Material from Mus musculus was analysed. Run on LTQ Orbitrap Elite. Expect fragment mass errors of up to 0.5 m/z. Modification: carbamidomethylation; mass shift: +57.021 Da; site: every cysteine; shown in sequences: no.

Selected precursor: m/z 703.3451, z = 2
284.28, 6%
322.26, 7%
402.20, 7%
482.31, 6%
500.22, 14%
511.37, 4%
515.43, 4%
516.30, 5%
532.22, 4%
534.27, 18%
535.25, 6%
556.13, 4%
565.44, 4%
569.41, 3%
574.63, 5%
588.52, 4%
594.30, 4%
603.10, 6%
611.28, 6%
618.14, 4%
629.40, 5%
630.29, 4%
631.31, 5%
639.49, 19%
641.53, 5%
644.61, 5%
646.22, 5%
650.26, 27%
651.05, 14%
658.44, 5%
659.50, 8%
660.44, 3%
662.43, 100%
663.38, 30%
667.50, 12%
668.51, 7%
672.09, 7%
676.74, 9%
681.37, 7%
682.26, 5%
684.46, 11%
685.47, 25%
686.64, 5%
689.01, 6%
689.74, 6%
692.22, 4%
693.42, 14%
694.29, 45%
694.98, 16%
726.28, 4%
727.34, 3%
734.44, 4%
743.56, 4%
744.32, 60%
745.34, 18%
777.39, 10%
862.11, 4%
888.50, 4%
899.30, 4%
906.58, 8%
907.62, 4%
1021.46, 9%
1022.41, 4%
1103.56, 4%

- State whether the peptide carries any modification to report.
  Yes, this peptide carries ammonia loss on the N-terminus.

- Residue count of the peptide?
  11 amino acid residues.

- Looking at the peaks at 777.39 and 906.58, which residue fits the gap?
  A gap of 129.19 fits glutamate (E), residue mass 129.04.

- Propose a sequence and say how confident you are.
  (-17.03)-CLKDEDPYVRK, 99%

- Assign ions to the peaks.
  402.20 (y(3)), 482.31 (b(4)-H2O), 500.22 (b(4)), 565.44 (y(4)), 611.28 (b(5)-H2O), 629.40 (b(5)), 662.43 (y(5)), 663.38 (y(5) isotope), 694.29 (prec-H2O 2+), 726.28 (b(6)-H2O), 744.32 (b(6)), 745.34 (b(6) isotope), 777.39 (y(6)), 888.50 (y(7)-H2O), 906.58 (y(7)), 907.62 (y(7) isotope), 1021.46 (y(8)), 1022.41 (y(8) isotope), 1103.56 (b(9))

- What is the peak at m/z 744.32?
  m/z 744.32: b(6), the first 6 residues (CLKDED), charge 1+.

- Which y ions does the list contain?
  y3, y4, y5, y6, y7 and y8.

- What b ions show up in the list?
  b4, b5, b6 and b9.